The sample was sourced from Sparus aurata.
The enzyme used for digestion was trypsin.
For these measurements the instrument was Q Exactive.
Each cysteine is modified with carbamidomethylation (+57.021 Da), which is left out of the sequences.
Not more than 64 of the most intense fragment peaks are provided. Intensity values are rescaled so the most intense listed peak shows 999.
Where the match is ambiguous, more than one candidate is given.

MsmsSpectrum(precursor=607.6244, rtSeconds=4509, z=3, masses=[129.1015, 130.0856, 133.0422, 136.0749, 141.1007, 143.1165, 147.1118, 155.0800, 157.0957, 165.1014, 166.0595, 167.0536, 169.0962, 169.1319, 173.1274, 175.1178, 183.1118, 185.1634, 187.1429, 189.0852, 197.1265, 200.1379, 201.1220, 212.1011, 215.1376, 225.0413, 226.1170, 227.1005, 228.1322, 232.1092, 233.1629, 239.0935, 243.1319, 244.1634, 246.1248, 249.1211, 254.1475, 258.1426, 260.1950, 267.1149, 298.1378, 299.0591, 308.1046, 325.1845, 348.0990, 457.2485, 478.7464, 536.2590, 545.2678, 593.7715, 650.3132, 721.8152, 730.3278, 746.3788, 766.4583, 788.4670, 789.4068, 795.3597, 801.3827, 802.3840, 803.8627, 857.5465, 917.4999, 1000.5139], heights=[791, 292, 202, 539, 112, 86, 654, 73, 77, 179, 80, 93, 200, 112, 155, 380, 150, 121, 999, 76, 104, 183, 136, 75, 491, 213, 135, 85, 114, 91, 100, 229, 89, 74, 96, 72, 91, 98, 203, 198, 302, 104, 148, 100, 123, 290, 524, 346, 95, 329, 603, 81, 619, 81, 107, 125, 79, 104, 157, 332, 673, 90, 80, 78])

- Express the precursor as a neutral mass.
  The calculation (m/z − 1.00728) × 3 returns 1819.851 Da.

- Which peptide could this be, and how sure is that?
  TLFCLDDSSQPRPER, 0.99

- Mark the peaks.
  187.1429 a2; 803.8627 y13²⁺; 730.3278 y12²⁺; 650.3132 y11²⁺; 478.7464 y8²⁺; 215.1376 b2; 175.1178 y1; 536.2590 y9²⁺; 593.7715 y10²⁺; 133.0422 imm(C(cam)); 197.1265 b2-H2O; 721.8152 y12-NH3²⁺

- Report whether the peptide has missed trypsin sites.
  Missed cleavages: none.

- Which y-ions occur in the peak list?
  y1, y8, y9, y10, y11, y12 and y13.